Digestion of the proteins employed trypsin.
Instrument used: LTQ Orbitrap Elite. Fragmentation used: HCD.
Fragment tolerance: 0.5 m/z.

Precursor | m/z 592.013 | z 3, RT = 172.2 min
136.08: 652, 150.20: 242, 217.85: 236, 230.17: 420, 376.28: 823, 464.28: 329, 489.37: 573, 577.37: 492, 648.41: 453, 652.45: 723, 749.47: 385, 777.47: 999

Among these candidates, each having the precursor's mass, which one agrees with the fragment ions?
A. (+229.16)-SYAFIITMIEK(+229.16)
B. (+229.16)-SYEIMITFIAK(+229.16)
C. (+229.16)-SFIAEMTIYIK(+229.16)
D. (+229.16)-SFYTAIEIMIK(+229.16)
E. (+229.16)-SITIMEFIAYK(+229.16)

Option: C; peptide: (+229.16)-SFIAEMTIYIK(+229.16). b and y ions matched: 2 for A, 1 for B, 7 for C, 3 for D and 1 for E.

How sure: very strong, 99%
Fragment matches: 136.08 (Y immonium); 376.28 (y1); 464.28 (b2); 489.37 (y2); 577.37 (b3); 648.41 (b4); 652.45 (y3); 777.47 (b5)